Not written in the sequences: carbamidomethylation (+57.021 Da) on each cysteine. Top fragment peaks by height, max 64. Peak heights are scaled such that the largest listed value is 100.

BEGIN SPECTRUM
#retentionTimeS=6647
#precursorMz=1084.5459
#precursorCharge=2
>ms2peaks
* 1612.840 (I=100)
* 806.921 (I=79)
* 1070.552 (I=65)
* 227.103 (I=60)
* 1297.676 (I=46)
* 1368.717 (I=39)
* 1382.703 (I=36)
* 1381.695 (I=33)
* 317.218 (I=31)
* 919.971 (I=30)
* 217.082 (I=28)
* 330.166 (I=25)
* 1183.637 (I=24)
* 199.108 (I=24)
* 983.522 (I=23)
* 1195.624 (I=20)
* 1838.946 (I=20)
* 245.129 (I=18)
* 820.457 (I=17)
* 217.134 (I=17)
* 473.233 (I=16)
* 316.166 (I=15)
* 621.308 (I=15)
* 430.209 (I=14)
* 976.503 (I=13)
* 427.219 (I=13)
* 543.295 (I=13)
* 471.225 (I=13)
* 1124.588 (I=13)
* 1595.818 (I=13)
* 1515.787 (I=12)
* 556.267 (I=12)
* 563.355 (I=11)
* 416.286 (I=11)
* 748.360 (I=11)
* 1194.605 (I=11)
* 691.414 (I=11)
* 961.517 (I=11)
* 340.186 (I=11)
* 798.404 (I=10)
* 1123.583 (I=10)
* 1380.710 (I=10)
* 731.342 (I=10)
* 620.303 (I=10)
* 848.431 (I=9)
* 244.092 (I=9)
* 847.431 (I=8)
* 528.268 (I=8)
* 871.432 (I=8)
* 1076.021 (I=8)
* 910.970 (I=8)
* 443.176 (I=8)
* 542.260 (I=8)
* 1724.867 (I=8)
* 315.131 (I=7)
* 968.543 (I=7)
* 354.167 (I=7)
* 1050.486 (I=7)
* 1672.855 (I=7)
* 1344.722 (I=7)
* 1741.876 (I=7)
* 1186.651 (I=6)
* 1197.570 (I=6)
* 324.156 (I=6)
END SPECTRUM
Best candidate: TDLPEPFANLSYEQFVGIK (confident, 99%)
Elemental formula: C101H150N22O31
Error: -3.0 ppm
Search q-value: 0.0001
Measured neutral mass: 2167.077 Da
Stretches of unproven order: T1-D2, G17-K19
Assigned peaks:
1612.840,y14
806.921,y14 2+
1070.552,y9
227.103,internal-PE
1297.676,y11
1368.717,y12
317.218,y3
919.971,y16 2+
217.082,b2
330.166,b3
1183.637,y10
199.108,internal-PE-CO
983.522,y8
1838.946,y16
245.129,internal-PF
820.457,y7
217.134,internal-PF-CO
316.166,internal-PFA
430.209,internal-PFAN
427.219,b4
543.295,internal-PFANL
471.225,internal-PEPF
1595.818,y14-NH3
1515.787,y13
556.267,b5
563.355,y5
416.286,y4
691.414,y6
340.186,internal-LPE
798.404,y14-NH3 2+
528.268,a5
910.970,y16-H2O 2+
542.260,internal-PEPFA
1724.867,y15-NH3
1741.876,y15
324.156,internal-PEP

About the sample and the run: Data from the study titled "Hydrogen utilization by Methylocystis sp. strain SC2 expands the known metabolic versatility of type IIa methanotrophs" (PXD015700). The biological material was derived from Methylocystis hydrogenophila. Experimental condition: strain: SC2; material: cells. The digesting enzyme was trypsin. Data were collected on Q Exactive.